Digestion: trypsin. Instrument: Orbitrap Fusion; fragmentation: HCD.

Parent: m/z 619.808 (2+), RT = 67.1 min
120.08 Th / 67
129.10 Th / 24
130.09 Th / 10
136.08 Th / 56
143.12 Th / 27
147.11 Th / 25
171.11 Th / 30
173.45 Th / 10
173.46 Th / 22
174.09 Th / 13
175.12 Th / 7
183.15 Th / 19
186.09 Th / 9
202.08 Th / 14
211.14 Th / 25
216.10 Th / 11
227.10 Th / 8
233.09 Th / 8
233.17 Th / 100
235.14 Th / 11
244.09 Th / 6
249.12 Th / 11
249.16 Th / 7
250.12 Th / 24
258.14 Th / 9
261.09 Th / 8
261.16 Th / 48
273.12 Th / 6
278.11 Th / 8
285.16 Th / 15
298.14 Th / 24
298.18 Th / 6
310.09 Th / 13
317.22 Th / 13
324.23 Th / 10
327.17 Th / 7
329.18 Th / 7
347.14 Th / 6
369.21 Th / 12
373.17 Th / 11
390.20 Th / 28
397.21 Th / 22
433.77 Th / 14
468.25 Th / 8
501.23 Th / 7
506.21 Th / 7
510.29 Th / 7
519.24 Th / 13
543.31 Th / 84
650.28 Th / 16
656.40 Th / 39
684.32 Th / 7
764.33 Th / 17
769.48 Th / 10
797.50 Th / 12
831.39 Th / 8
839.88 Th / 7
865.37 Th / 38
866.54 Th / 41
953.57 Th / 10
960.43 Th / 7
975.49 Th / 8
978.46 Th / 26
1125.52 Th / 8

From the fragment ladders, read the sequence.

Precursor m/z 619.808, charge 2+, neutral mass 1237.601 Da.

y series (read from the C-terminus; start 19.018, water plus a proton):
y1 147.11: +128.09 = K
y3 390.20: +243.09 = a mass that would fit D + Q, or E + N, or G + W
y4 519.24: +129.04 = E
y5 650.28: +131.04 = M
y6 764.33: +114.05 = N
y7 865.37: +101.04 = T
y8 978.46: +113.09 = L/I
y9 1125.52: +147.06 = F
End of the y ladder to MH+: 113.09 = L/I

From these steps alone: LFLTNME{243.09}K. L = Leu or Ile.

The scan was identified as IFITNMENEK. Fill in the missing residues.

243.09 = NE (calculated 243.086)
Calculated mass 1237.601 Da; observed 1237.601 Da.

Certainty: almost certain, 99%
Ions assigned:
120.08	imm(F)
129.10	y1-H2O
130.09	y1-NH3
147.11	y1
233.17	a2
258.14	y2-H2O
261.16	b2
329.18	ITN internal
347.14	TNM internal
373.17	y3-NH3
390.20	y3
501.23	y4-H2O
519.24	y4
650.28	y5
764.33	y6
865.37	y7
978.46	y8
1125.52	y9
Probably co-isolated: VANSPILPEAVK [z=2] - b2 171.11, b3 285.16, y3 317.22, y5 543.31, y6 656.40, y7 769.48, y8 866.54, y9 953.57